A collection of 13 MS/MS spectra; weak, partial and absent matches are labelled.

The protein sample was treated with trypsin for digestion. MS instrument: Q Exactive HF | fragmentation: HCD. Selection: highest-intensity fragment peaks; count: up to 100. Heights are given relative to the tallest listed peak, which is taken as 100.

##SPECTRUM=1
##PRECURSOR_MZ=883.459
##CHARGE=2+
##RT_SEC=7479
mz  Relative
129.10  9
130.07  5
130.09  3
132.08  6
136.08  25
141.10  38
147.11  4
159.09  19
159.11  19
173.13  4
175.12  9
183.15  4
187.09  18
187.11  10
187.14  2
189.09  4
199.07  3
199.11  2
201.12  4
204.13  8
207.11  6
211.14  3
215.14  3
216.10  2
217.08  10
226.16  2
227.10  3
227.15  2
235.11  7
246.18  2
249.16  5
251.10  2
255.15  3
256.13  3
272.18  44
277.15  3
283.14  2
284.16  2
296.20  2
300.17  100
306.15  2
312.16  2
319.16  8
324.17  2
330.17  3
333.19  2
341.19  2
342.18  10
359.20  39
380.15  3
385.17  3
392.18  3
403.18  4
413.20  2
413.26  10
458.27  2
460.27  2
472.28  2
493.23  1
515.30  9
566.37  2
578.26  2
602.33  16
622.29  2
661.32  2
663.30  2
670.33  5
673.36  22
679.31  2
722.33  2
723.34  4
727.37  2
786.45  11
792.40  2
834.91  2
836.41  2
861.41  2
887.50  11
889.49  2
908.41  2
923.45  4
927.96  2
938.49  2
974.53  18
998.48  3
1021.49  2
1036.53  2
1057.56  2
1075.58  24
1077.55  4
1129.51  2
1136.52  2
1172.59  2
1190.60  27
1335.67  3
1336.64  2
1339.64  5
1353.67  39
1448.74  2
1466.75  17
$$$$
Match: no confident match

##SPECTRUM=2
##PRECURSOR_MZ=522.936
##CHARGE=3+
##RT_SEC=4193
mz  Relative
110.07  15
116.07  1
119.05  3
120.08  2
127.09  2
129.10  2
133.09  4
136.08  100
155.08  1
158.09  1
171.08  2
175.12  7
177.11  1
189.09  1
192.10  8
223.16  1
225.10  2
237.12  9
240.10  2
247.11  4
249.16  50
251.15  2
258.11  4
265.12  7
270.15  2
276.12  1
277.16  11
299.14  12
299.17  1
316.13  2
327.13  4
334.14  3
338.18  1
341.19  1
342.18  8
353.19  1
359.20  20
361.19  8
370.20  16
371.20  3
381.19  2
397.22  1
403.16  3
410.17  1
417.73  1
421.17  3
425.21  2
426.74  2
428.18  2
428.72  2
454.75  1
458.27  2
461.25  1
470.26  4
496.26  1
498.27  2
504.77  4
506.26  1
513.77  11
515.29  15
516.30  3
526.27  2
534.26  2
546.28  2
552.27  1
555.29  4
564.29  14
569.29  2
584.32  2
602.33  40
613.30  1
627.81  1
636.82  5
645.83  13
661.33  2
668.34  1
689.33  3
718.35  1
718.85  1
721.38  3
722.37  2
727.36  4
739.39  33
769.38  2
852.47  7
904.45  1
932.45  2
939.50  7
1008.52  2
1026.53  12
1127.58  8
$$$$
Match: IYYTSSLHSGVPSR (very high)
Bond coverage: 12 of 13 | Cleavage: one end was not made by the enzyme
Marked peaks: 110.07 [immonium H]; 136.08 [immonium Y]; 158.09 [y1-17]; 171.08 [int(TS-18)]; 175.12 [y1]; 189.09 [int(TS)]; 225.10 [int(HS)]; 237.12 [int(YT-28)]; 247.11 [int(YT-18)]; 249.16 [a2]; 258.11 [int(TSS-18)]; 265.12 [int(YT)]; 276.12 [int(TSS)]; 277.16 [b2]; 299.14 [int(YY-28)]; 327.13 [int(YY)]; 338.18 [int(SLH)]; 341.19 [y3-18]; 342.18 [y3-17]; 359.20 [y3]; 361.19 [y7-18^2]; 370.20 [y7^2]; 381.19 [int(HSGV)]; 410.17 [int(YYT-18)]; 417.73 [y8-18^2]; 425.21 [int(SSLH)]; 426.74 [y8^2]; 428.18 [int(YYT)]; 458.27 [y4]; 461.25 [y9-18^2]; 470.26 [y9^2]; 498.27 [y5-17]; 504.77 [y10-18^2]; 513.77 [y10^2]; 515.29 [y5]; 555.29 [y11-18^2]; 564.29 [y11^2]; 584.32 [y6-18]; 602.33 [y6]; 636.82 [y12-18^2]; 645.83 [y12^2]; 718.35 [y13-18^2]; 718.85 [y13-17^2]; 721.38 [y7-18]; 727.36 [y13^2]; 739.39 [y7]; 852.47 [y8]; 939.50 [y9]; 1008.52 [y10-18]; 1026.53 [y10]; 1127.58 [y11]

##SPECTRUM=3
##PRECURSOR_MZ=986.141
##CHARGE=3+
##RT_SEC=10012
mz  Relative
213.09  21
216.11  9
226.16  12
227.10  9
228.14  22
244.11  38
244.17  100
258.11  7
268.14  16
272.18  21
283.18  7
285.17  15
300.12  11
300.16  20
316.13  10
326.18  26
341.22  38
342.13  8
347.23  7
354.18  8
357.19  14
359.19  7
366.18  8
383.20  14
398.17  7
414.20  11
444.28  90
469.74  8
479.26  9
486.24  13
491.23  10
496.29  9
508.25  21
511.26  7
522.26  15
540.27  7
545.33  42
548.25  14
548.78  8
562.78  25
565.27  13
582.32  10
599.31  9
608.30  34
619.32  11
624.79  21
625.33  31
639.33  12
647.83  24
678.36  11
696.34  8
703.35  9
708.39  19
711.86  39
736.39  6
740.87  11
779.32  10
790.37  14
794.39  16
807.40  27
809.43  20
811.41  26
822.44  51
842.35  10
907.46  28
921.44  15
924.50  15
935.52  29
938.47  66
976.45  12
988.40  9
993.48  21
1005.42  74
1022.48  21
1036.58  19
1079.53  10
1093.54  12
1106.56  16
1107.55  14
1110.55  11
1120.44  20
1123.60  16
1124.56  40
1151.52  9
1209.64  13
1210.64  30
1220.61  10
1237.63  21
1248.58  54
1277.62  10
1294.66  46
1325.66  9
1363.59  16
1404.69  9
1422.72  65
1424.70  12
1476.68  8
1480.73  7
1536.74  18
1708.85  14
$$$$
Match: QRPEQGLEWIGWIDPEN[Deamidated]GNTIYDPK (very high)
Bond coverage: 19 of 24
Marked peaks: 226.16 [y2-18]; 244.17 [y2]; 268.14 [b2-17]; 285.17 [b2]; 300.16 [int(GLE)]; 342.13 [int(DPE)]; 357.19 [int(WIG)]; 359.19 [y3]; 383.20 [int(RPE)]; 469.74 [b8^2]; 486.24 [int(GLEW)]; 511.26 [b4]; 522.26 [y4]; 562.78 [b9^2]; 619.32 [b10^2]; 624.79 [y11^2]; 639.33 [b5]; 647.83 [b11^2]; 696.34 [b6]; 736.39 [y6]; 740.87 [b12^2]; 809.43 [b7]; 907.46 [y8]; 921.44 [b8-17]; 938.47 [b8]; 1022.48 [y9]; 1124.56 [b9]; 1151.52 [y10]; 1209.64 [a10]; 1220.61 [b10-17]; 1237.63 [b10]; 1248.58 [y11]; 1277.62 [b11-17]; 1294.66 [b11]; 1363.59 [y12]; 1476.68 [y13]; 1480.73 [b12]; 1708.85 [b14]

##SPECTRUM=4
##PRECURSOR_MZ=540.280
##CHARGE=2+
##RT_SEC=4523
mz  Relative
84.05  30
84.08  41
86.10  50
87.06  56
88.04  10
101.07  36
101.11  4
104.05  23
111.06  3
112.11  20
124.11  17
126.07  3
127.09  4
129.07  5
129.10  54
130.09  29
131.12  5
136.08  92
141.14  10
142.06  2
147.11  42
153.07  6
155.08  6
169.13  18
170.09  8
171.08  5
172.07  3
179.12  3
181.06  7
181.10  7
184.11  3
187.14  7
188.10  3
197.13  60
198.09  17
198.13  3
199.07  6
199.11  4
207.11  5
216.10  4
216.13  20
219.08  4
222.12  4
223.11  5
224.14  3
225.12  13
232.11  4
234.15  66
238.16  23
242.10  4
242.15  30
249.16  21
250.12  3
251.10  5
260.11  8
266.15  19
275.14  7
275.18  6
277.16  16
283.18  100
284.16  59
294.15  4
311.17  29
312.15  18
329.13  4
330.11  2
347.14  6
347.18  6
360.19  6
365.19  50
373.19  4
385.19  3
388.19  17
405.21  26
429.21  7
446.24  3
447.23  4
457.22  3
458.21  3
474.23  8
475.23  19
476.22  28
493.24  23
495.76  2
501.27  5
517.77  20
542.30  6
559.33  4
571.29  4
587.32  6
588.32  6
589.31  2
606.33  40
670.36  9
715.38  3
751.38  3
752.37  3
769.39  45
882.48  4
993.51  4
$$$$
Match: NT[Dehydrated]LYLQMSK (high)
Bond coverage: 7 of 8
Marked peaks: 84.05 [immonium Q-17]; 84.08 [immonium K-17]; 86.10 [immonium L/I]; 87.06 [a1]; 101.07 [immonium Q]; 101.11 [immonium K]; 104.05 [immonium M]; 129.10 [y1-18]; 130.09 [y1-17]; 136.08 [immonium Y]; 147.11 [y1]; 169.13 [int(T[Dehydrated]L-28)]; 170.09 [a2]; 179.12 [int(T[Dehydrated]L-18)]; 181.06 [b2-17]; 197.13 [int(T[Dehydrated]L)]; 198.09 [b2]; 216.13 [y2-18]; 219.08 [int(MS)]; 232.11 [int(QM-28)]; 234.15 [y2]; 242.15 [int(LQ)]; 249.16 [int(LY-28)]; 260.11 [int(QM)]; 277.16 [int(LY)]; 283.18 [a3]; 294.15 [b3-17]; 311.17 [b3]; 329.13 [int(QMS-18)]; 347.14 [int(QMS)]; 347.18 [y3-18]; 360.19 [int(T[Dehydrated]LY)]; 365.19 [y3]; 373.19 [int(LQM)]; 405.21 [int(YLQ)]; 446.24 [a4]; 474.23 [b4]; 475.23 [y4-18]; 476.22 [y4-17]; 493.24 [y4]; 559.33 [a5]; 587.32 [b5]; 588.32 [y5-18]; 589.31 [y5-17]; 606.33 [y5]; 715.38 [b6]; 751.38 [y6-18]; 752.37 [y6-17]; 769.39 [y6]; 882.48 [y7]

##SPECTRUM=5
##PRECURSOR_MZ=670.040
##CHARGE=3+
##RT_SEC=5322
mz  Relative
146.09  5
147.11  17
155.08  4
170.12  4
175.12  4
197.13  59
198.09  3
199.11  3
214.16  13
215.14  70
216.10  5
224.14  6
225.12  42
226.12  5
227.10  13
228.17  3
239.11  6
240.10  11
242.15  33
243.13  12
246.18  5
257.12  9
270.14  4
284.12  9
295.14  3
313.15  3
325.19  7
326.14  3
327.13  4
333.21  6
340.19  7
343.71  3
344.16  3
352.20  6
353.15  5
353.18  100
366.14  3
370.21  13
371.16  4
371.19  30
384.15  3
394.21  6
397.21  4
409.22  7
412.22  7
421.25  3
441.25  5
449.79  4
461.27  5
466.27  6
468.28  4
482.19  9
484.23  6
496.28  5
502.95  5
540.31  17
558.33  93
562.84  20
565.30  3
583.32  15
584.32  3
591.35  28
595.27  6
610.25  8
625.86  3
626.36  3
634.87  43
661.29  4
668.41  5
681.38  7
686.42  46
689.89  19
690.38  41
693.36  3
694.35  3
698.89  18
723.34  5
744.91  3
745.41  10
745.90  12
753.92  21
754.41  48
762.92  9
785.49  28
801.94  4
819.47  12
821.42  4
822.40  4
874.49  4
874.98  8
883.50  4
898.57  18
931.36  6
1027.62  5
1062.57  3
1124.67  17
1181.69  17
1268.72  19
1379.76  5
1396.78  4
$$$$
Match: Q[Deamidated]VQLQQPGTELVKPGASVK (low); else QVQLQ[Deamidated]QPGTELVKPGASVK (very low); else QVQLQQ[Deamidated]PGTELVKPGASVK (very low); else QVQ[Deamidated]LQQPGTELVKPGASVK (very low)
Marked peaks for the first candidate: 147.11 [y1]; 228.17 [y2-18]; 246.18 [y2]; 333.21 [y3]; 343.71 [y7^2]; 449.79 [y9^2]; 461.27 [y5]; 540.31 [y6-18]; 558.33 [y6]; 668.41 [y7-18]; 686.42 [y7]; 785.49 [y8]; 898.57 [y9]; 1027.62 [y10]

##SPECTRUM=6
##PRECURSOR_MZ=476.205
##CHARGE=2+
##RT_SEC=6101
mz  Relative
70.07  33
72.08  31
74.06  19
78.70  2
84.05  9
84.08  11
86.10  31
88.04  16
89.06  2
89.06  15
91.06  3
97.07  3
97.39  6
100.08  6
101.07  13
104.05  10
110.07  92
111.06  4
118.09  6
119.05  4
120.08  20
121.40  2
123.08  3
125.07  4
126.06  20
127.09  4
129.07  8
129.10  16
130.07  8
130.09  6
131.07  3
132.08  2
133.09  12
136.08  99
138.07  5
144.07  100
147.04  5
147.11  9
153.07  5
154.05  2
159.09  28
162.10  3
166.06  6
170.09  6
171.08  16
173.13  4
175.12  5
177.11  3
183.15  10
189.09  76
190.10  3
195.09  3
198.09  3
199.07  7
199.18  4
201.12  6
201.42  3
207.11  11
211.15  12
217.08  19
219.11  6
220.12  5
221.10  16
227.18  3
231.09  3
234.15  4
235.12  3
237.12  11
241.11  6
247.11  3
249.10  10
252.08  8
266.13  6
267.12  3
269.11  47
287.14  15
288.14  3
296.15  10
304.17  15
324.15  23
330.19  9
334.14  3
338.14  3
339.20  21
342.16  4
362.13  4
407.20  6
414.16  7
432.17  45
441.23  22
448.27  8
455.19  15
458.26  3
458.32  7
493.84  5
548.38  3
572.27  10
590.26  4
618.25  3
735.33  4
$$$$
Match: DTYMHWV (moderate)
Marked peaks: 72.08 [immonium V]; 74.06 [immonium T]; 88.04 [a1]; 100.08 [y1-18]; 104.05 [immonium M]; 110.07 [immonium H]; 118.09 [y1]; 136.08 [immonium Y]; 159.09 [immonium W]; 189.09 [a2]; 199.07 [b2-18]; 217.08 [b2]; 304.17 [y2]; 362.13 [b3-18]; 432.17 [int(YMH)]; 441.23 [y3]; 455.19 [int(MHW)]; 572.27 [y4]; 618.25 [int(YMHW)]; 735.33 [y5]

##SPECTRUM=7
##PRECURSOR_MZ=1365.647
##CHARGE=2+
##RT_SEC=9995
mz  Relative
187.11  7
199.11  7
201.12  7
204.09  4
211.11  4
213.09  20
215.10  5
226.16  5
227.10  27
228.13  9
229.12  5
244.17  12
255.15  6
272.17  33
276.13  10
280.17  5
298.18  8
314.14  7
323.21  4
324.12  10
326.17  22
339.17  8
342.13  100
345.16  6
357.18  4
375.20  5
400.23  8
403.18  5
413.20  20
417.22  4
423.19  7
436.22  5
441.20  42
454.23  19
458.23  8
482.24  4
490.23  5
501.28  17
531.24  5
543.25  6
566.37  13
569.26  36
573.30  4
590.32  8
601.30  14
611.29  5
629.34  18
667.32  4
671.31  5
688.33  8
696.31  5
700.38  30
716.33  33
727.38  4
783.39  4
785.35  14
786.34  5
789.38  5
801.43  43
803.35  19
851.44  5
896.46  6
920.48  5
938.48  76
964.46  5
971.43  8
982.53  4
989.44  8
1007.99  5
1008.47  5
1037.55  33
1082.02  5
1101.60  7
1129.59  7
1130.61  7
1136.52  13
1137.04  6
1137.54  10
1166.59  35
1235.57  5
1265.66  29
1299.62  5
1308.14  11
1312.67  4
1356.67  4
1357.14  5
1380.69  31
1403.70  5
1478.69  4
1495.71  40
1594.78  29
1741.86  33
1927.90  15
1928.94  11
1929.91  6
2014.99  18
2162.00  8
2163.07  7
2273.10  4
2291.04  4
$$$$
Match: DPEVQFSWFVDDVEVHTAQTQPR (very high)
Bond coverage: 21 of 22 | Cleavage: one end was not made by the enzyme
Marked peaks: 187.11 [int(VD-28)]; 199.11 [int(PE-28)]; 201.12 [int(EV-28)]; 211.11 [int(EV-18)]; 213.09 [b2]; 215.10 [int(VD)]; 227.10 [int(PE)]; 228.13 [int(VQ)]; 229.12 [int(EV)]; 255.15 [y2-17]; 272.17 [y2]; 276.13 [int(QF)]; 314.14 [a3]; 324.12 [b3-18]; 326.17 [int(PEV)]; 339.17 [int(EVQ-18)]; 342.13 [b3]; 357.18 [int(EVQ)]; 375.20 [int(VQF)]; 400.23 [y3]; 413.20 [a4]; 423.19 [b4-18]; 441.20 [b4]; 454.23 [int(PEVQ)]; 501.28 [y4]; 569.26 [b5]; 601.30 [int(PEVQF)]; 629.34 [y5]; 688.33 [a6]; 700.38 [y6]; 716.33 [b6]; 785.35 [b7-18]; 786.34 [b7-17]; 789.38 [y14-17^2]; 801.43 [y7]; 803.35 [b7]; 920.48 [y8-18]; 938.48 [y8]; 964.46 [y16^2]; 971.43 [b8-18]; 989.44 [b8]; 1007.99 [y17^2]; 1037.55 [y9]; 1137.04 [y19-17^2]; 1137.54 [y19-17^2 M+1]; 1166.59 [y10]; 1235.57 [b10]; 1265.66 [y11]; 1299.62 [y22-17^2]; 1308.14 [y22^2]; 1357.14 [prec-17^2]; 1380.69 [y12]; 1478.69 [y13-17]; 1495.71 [y13]; 1594.78 [y14]; 1741.86 [y15]

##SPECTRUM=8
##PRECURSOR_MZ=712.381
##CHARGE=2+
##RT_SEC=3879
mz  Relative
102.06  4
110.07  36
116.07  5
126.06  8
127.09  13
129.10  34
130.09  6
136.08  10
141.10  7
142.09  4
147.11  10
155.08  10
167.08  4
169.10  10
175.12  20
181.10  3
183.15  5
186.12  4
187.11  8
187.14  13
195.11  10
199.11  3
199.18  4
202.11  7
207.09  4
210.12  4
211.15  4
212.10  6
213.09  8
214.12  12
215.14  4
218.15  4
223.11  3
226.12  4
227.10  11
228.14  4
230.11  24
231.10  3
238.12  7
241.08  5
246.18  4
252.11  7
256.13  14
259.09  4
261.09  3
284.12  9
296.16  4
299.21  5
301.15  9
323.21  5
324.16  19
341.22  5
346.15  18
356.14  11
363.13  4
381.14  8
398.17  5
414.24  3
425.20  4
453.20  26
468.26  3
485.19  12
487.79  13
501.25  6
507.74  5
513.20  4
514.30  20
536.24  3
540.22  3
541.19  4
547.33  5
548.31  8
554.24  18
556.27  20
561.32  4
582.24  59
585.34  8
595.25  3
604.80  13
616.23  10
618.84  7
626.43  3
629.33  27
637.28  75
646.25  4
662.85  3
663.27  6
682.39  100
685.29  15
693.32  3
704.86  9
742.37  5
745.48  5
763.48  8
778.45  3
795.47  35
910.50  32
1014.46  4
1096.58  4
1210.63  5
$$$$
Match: VNNK[Carboxymethyl]DLPAPIER (moderate)
Marked peaks: 102.06 [immonium E]; 175.12 [y1]; 186.12 [a2]; 214.12 [b2]; 514.30 [y4]; 585.34 [y5]; 662.85 [y11^2]; 682.39 [y6]; 742.37 [b6]; 778.45 [y7-17]; 795.47 [y7]; 910.50 [y8]; 1210.63 [y10]

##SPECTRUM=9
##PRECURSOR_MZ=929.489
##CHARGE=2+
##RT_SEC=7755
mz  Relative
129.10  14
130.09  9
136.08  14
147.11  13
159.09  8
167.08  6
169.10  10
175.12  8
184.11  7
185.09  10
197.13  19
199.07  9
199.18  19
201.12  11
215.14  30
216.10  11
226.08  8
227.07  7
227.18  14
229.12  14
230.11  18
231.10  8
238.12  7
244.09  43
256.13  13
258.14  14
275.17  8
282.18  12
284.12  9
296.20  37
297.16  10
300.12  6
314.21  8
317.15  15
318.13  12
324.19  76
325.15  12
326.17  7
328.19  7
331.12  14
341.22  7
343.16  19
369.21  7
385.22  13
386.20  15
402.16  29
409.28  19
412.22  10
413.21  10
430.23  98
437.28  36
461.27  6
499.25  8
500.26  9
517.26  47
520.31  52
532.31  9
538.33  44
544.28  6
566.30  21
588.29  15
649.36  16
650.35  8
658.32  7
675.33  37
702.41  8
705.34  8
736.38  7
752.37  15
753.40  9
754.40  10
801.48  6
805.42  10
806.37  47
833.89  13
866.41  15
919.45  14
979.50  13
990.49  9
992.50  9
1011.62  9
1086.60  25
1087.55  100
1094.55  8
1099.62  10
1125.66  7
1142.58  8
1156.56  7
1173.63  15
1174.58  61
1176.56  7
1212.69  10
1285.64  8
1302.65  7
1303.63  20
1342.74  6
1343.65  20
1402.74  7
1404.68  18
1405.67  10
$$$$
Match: QIVLTQ[Deamidated]SPAIMSASPGQ[Deamidated]K (high); else Q[Deamidated]IVLTQSPAIMSASPGQ[Deamidated]K (very low)
Bond coverage: 13 of 17
Marked peaks for the first candidate: 129.10 [y1-18]; 130.09 [y1-17]; 147.11 [y1]; 167.08 [int(SP-18)]; 169.10 [int(PA)]; 185.09 [int(SP)]; 197.13 [int(LT-18)]; 215.14 [int(LT)]; 231.10 [int(TQ[Deamidated])]; 238.12 [int(SPA-18)]; 256.13 [int(SPA)]; 258.14 [y2-18]; 282.18 [int(PAI)]; 284.12 [int(PGQ[Deamidated])]; 296.20 [int(VLT-18)]; 300.12 [int(TQ[Deamidated]S-18)]; 314.21 [int(VLT)]; 318.13 [int(TQ[Deamidated]S)]; 324.19 [b3-17]; 341.22 [b3]; 343.16 [int(SASP)]; 369.21 [int(SPAI)]; 412.22 [y4-18]; 430.23 [y4]; 437.28 [b4-17]; 499.25 [y5-18]; 500.26 [int(PAIMS)]; 517.26 [y5]; 538.33 [b5-17]; 544.28 [y11^2]; 588.29 [y6]; 675.33 [y7]; 754.40 [b7-17]; 806.37 [y8]; 919.45 [y9]; 990.49 [y10]; 1087.55 [y11]; 1156.56 [y12-18]; 1174.58 [y12]; 1303.63 [y13]; 1404.68 [y14]

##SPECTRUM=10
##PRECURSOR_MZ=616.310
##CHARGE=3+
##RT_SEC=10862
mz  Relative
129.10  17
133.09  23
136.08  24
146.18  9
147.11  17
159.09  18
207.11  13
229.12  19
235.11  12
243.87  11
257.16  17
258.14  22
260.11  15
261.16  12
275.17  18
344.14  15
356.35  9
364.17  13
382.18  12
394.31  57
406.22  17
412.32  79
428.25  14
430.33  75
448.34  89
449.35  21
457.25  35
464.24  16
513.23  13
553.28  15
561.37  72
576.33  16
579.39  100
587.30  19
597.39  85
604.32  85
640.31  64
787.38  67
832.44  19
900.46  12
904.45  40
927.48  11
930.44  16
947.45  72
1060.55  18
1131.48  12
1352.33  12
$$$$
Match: RK[Carbamyl]EFLDDLFSFMQK (high); else [Carbamyl]-RKEFLDDLFSFMQK (very low)
Bond coverage: 10 of 13
Marked peaks for the first candidate: 129.10 [y1-18]; 147.11 [y1]; 257.16 [y2-18]; 258.14 [y2-17]; 275.17 [y2]; 364.17 [int(FSF-18)]; 382.18 [int(FSF)]; 406.22 [y3]; 457.25 [b3]; 553.28 [y4]; 576.33 [a4]; 587.30 [b4-17]; 604.32 [b4]; 640.31 [y5]; 787.38 [y6]; 832.44 [b6]; 900.46 [y7]; 930.44 [b7-17]; 947.45 [b7]; 1060.55 [b8]

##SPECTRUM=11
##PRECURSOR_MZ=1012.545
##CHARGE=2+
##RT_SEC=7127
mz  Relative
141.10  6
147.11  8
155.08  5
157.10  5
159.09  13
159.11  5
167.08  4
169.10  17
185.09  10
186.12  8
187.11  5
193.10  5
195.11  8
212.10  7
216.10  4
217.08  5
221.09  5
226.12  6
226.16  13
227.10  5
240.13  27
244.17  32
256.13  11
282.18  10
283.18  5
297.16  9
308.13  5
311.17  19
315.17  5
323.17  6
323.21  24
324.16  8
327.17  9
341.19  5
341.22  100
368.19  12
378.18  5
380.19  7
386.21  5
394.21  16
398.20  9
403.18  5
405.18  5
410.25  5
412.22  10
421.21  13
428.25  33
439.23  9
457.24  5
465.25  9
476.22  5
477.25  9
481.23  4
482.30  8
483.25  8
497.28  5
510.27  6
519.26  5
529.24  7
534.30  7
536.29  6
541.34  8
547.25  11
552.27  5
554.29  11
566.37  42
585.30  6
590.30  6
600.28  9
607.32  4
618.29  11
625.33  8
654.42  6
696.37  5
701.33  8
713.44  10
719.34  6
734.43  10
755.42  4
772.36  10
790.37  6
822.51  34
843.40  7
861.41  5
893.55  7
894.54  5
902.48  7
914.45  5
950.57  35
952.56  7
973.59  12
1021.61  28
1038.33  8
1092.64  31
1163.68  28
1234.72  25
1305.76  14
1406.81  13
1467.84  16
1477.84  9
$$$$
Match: GYSPAAATAAAAAGAPALLSPPK (very high)
Bond coverage: 20 of 22 | Source protein: AT-rich interactive domain-containing protein 3B (ARID3B, Q8IVW6) | Position in protein: 337-359 | Cleavage: one end was not made by the enzyme
Marked peaks: 141.10 [int(PA-28)]; 147.11 [y1]; 157.10 [int(SP-28)]; 167.08 [int(SP-18)]; 169.10 [int(PA)]; 185.09 [int(SP)]; 193.10 [a2]; 195.11 [int(PP)]; 221.09 [b2]; 226.12 [int(GAP)]; 226.16 [y2-18]; 240.13 [int(PAA)]; 244.17 [y2]; 256.13 [int(SPA)]; 282.18 [int(PAL)]; 297.16 [int(AGAP)]; 308.13 [b3]; 311.17 [int(PAAA)]; 315.17 [int(AAAT)]; 323.21 [y3-18]; 327.17 [int(SPAA)]; 341.22 [y3]; 405.18 [b4]; 412.22 [int(PAAAT)]; 428.25 [y4]; 476.22 [b5]; 482.30 [int(PALLS)]; 519.26 [a6]; 529.24 [b6-18]; 541.34 [y5]; 547.25 [b6]; 590.30 [a7]; 600.28 [b7-18]; 618.29 [b7]; 654.42 [y6]; 701.33 [b8-18]; 719.34 [b8]; 772.36 [b9-18]; 790.37 [b9]; 822.51 [y8]; 843.40 [b10-18]; 861.41 [b10]; 893.55 [y9]; 914.45 [b11-18]; 950.57 [y10]; 1021.61 [y11]; 1092.64 [y12]; 1163.68 [y13]; 1234.72 [y14]; 1305.76 [y15]; 1406.81 [y16]; 1477.84 [y17]

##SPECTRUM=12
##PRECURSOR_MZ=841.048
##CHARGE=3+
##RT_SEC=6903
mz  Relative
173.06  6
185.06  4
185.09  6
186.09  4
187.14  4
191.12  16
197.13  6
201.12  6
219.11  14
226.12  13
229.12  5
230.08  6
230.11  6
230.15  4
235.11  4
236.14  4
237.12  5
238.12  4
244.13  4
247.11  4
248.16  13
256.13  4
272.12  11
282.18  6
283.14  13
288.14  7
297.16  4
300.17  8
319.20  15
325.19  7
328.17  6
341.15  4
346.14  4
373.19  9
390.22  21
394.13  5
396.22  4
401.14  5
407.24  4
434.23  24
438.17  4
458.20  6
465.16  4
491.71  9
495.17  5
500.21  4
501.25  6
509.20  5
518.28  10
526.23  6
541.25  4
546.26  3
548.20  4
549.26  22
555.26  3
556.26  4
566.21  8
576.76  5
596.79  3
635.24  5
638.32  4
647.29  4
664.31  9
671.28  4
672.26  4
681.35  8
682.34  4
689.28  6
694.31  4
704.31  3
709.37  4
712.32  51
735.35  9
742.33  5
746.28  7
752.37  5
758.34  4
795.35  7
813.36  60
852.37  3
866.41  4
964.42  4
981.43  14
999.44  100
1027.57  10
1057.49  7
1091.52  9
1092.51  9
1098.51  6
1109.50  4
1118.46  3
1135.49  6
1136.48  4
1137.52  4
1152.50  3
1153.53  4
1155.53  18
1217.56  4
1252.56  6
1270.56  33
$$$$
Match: AFK[Carbamyl]QYANDNGVDGVWTYDDATK (high)
Bond coverage: 17 of 21 | Source protein: Immunoglobulin G-binding protein G (spg, P06654) | Position in protein: 325-346
Marked peaks: 173.06 [int(DG)]; 186.09 [int(AN)]; 191.12 [a2]; 219.11 [b2]; 230.08 [int(ND)]; 230.15 [y2-18]; 235.11 [int(YA)]; 248.16 [y2]; 272.12 [int(GVD)]; 288.14 [int(WT)]; 300.17 [int(K[Carbamyl]Q)]; 319.20 [y3]; 373.19 [b3-17]; 390.22 [b3]; 394.13 [int(YDD)]; 401.14 [int(NDNG)]; 434.23 [y4]; 458.20 [int(DGVW)]; 465.16 [int(YDDA)]; 491.71 [y8-17^2]; 495.17 [int(TYDD)]; 501.25 [b4-17]; 518.28 [b4]; 541.25 [y9-17^2]; 549.26 [y5]; 576.76 [b10^2]; 664.31 [b5-17]; 694.31 [y6-18]; 712.32 [y6]; 735.35 [b6-17]; 752.37 [b6]; 795.35 [y7-18]; 813.36 [y7]; 866.41 [b7]; 964.42 [b8-17]; 981.43 [b8]; 999.44 [y8]; 1098.51 [y9]; 1135.49 [b10-17]; 1137.52 [y10-18]; 1152.50 [b10]; 1155.53 [y10]; 1252.56 [y11-18]; 1270.56 [y11]

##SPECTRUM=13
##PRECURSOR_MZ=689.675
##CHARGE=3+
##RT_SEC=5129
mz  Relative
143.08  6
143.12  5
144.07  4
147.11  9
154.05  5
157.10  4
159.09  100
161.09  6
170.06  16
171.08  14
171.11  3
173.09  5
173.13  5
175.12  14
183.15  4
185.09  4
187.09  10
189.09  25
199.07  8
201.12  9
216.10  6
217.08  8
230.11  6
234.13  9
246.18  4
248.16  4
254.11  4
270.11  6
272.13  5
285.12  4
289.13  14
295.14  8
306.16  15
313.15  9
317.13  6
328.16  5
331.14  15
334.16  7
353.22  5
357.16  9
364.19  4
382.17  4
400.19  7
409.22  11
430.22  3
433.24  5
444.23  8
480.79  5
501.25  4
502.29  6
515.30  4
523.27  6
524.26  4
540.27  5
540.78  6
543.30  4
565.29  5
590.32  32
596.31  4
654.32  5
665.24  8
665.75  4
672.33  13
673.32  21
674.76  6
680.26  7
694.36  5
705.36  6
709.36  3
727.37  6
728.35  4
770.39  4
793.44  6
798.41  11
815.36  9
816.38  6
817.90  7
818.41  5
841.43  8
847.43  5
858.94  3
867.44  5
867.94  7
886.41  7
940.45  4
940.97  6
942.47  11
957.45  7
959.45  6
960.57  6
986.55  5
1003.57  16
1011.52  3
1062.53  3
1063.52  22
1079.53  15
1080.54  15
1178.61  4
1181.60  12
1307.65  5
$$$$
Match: WFVNNVEVHTAQTQTHR (very high)
Bond coverage: 10 of 16 | Cleavage: one end was not made by the enzyme
Marked peaks: 159.09 [immonium W]; 175.12 [y1]; 306.16 [a2]; 328.16 [int(VNN)]; 334.16 [b2]; 409.22 [int(VHTA)]; 524.26 [y4-17]; 540.27 [y9^2]; 540.78 [y9^2 M+1]; 654.32 [y11^2]; 770.39 [y6]; 817.90 [y14^2]; 841.43 [y7]; 867.44 [y15^2]; 867.94 [y15^2 M+1]; 940.97 [y16^2]; 942.47 [y8]; 1079.53 [y9]; 1080.54 [y9 M+1]; 1178.61 [y10]; 1307.65 [y11]